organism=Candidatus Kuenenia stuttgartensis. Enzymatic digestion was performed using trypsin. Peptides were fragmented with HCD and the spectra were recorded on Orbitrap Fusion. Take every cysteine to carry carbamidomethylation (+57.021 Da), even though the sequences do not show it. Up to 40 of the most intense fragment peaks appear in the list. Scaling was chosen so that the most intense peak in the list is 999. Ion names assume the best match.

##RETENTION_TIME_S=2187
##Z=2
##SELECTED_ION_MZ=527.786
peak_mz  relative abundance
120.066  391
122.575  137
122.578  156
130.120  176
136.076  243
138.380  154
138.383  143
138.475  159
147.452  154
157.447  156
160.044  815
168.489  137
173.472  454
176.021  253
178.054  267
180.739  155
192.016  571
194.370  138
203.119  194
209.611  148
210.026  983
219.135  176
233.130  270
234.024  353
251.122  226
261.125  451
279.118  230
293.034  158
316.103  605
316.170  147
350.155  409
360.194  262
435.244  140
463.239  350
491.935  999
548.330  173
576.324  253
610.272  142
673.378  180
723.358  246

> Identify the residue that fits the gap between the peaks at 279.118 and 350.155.
Gap 71.037: alanine (A), residue mass 71.037.

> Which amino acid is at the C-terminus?
T, that is, threonine.

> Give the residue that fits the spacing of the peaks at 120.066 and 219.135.
The residue matching the gap of 99.069 is valine (V), residue mass 99.068.

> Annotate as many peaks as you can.
120.066 y1; 136.076 imm(Y); 219.135 y2; 251.122 a2; 279.118 b2; 316.170 internal MAL; 350.155 b3; 360.194 internal PYV; 435.244 a4; 463.239 b4; 548.330 a5; 576.324 b5; 673.378 b6

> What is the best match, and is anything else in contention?
1. FMALLPYVT, secure, 99%

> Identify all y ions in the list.
y1 and y2.

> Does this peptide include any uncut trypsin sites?
None present.

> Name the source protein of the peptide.
Small ribosomal subunit protein bS18 (rpsR, Q1Q7I5, Kuenenia stuttgartiensis), residues 65 to 73.